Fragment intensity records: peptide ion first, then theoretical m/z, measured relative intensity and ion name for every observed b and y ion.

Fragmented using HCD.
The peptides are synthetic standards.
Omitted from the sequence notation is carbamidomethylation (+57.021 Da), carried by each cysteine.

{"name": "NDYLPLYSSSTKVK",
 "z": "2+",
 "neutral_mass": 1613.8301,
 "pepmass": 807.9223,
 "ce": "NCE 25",
 "mass_to_charge": [147.11, 230.08, 246.18, 374.28, 393.14, 475.32, 506.22, 555.31, 562.36, 603.28, 611.86, 649.39, 693.39, 716.36, 736.42, 750.90, 879.42, 899.48, 966.46, 1012.57, 1109.62, 1222.70, 1385.77, 1468.73],
 "y": [2, 13, 1, 1, 80, 1, 19, 17, 1, 2, 6, 2, 8, 1, 7, 1, 1, 7, 1, 3, 100, 9, 2, 1],
 "label": ["y1", "b2", "y2", "y3", "b3", "y4", "b4", "y10++", "y5", "b5", "y11++", "y6", "y12++", "b6", "y7", "y13++", "b7", "y8", "b8", "y9", "y10", "y11", "y12", "b13"]}

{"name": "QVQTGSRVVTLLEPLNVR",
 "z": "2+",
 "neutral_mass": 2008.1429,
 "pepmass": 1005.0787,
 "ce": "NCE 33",
 "mass_to_charge": [175.12, 228.13, 356.19, 388.23, 598.37, 727.41, 840.49, 953.58, 955.53, 1054.63, 1153.69, 1252.76, 1282.75, 1411.79],
 "y": [43, 11, 7, 7, 100, 6, 11, 10, 8, 15, 12, 18, 12, 80],
 "label": ["y1", "b2", "b3", "y3", "y5", "y6", "y7", "y8", "b9", "y9", "y10", "y11", "b12", "b13"]}

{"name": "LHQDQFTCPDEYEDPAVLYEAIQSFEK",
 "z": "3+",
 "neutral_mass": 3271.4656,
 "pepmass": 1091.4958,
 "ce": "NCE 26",
 "mass_to_charge": [147.11, 251.15, 276.16, 379.21, 423.22, 494.24, 510.26, 557.77, 622.29, 638.31, 686.29, 747.90, 751.40, 767.82, 769.36, 805.41, 822.44, 832.34, 870.41, 889.85, 938.38, 951.46, 951.48, 973.90, 1023.43, 1030.44, 1079.97, 1114.54, 1122.02, 1226.03, 1227.63, 1242.52, 1326.69, 1371.56, 1397.73, 1494.78, 1534.63, 1609.81, 1663.67, 1738.85, 1778.70],
 "y": [8, 6, 7, 2, 10, 5, 33, 2, 16, 28, 9, 35, 23, 4, 23, 2, 36, 5, 26, 18, 8, 49, 49, 24, 21, 62, 12, 100, 13, 2, 93, 7, 20, 16, 9, 37, 4, 12, 11, 5, 19],
 "label": ["y1", "b2", "y2", "b3", "y3", "b4", "y4", "y9++", "b5", "y5", "b11++", "y13++", "y6", "b12++", "b6", "y14++", "y7", "b13++", "b7", "b14++", "b15++", "y16++", "y8", "b16++", "b17++", "b8", "b18++", "y9", "y19++", "b20++", "y10", "b10", "y11", "b11", "y12", "y13", "b12", "y14", "b13", "y15", "b14"]}

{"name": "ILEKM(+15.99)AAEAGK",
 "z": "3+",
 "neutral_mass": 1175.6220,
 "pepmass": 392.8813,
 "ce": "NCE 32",
 "mass_to_charge": [147.11, 204.13, 227.18, 275.17, 404.21, 411.21, 475.25, 475.73, 532.28, 546.29, 693.32, 821.42],
 "y": [100, 54, 17, 78, 48, 69, 34, 66, 91, 65, 54, 18],
 "label": ["y1", "y2", "b2", "y3", "y4", "y8++", "y5", "y9++", "y10++", "y6", "y7", "y8"]}

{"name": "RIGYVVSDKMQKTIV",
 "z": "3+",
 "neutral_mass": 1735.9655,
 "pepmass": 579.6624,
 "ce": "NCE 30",
 "mass_to_charge": [118.09, 231.17, 295.18, 332.22, 344.71, 424.26, 460.31, 490.28, 525.29, 574.82, 575.31, 588.37, 589.35, 639.34, 688.41, 703.38, 719.41, 753.91, 775.45, 810.45, 847.51, 890.47, 962.53, 1018.57, 1049.57, 1148.63, 1149.61],
 "y": [18, 23, 6, 3, 7, 15, 6, 41, 23, 4, 11, 12, 100, 19, 38, 74, 13, 61, 12, 18, 5, 33, 5, 4, 10, 5, 6],
 "label": ["y1", "y2", "b5++", "y3", "b6++", "y7++", "y4", "b4", "y9++", "y10++", "b10++", "y5", "b5", "b11++", "b6", "b12++", "y6", "b13++", "b7", "b14++", "y7", "b8", "y8", "b9", "y9", "y10", "b10"]}